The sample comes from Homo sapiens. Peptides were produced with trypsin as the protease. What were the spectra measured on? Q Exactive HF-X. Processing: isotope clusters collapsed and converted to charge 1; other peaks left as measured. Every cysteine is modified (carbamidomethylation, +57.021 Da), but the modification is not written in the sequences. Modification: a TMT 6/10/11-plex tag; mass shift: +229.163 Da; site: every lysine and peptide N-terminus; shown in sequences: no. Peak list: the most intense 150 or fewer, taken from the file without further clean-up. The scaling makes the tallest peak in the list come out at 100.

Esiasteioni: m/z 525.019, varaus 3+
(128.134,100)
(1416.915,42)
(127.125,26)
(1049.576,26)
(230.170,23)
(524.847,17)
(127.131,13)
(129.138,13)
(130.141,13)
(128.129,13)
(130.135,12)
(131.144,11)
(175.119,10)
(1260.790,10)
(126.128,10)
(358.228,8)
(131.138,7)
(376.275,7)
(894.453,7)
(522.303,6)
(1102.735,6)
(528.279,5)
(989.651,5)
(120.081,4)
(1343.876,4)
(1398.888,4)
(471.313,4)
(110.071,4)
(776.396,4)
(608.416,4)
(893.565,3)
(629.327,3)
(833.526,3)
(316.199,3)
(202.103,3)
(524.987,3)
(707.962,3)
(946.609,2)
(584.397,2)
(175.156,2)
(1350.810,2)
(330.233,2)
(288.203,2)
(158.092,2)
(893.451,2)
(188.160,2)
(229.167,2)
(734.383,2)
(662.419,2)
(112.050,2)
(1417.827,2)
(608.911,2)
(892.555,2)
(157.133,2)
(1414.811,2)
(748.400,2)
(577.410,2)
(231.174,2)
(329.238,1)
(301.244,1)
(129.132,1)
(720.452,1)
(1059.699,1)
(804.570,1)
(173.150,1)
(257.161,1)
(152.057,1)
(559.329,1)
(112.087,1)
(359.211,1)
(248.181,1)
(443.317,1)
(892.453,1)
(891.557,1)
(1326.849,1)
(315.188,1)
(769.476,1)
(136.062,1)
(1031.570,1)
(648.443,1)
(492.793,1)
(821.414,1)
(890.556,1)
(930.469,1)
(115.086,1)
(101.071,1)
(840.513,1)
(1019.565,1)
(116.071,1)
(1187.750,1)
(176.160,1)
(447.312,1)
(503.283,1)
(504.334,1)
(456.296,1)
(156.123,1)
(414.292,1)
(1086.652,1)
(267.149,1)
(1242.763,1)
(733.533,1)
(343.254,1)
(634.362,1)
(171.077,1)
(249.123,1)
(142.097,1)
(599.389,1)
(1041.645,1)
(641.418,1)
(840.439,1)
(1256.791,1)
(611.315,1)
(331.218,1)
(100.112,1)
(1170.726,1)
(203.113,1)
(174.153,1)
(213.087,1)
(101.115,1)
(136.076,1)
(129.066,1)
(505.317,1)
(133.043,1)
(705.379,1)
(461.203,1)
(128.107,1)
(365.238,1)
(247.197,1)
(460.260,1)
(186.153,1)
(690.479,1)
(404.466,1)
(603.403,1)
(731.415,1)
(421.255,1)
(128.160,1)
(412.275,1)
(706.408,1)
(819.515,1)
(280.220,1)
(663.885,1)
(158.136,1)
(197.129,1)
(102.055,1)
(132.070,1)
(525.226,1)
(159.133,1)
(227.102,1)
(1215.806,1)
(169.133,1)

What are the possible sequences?
QIIGQAKK
Est. probability: 0.99

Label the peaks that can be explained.
* 101.071 = Q immonium
* 126.128 = reporter
* 127.125 = reporter
* 127.131 = reporter
* 128.129 = reporter
* 128.134 = reporter
* 129.132 = reporter
* 129.138 = reporter
* 130.135 = reporter
* 130.141 = reporter
* 131.138 = reporter
* 131.144 = reporter
* 230.170 = cleaved tag
* 231.174 = cleaved tag M+1
* 330.233 = a1
* 358.228 = b1
* 376.275 = y1
* 443.317 = a2
* 471.313 = b2
* 584.397 = b3
* 599.389 = b7^2+
* 608.416 = y7^2+
* 641.418 = b4
* 733.533 = y2
* 769.476 = b5
* 804.570 = y3
* 840.513 = b6
* 989.651 = y5
* 1102.735 = y6

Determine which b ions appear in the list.
b1, b2, b3, b4, b5, b6 and b7.

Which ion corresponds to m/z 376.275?
What appears at m/z 376.275 is y1, namely the last residue (K), charge 1+.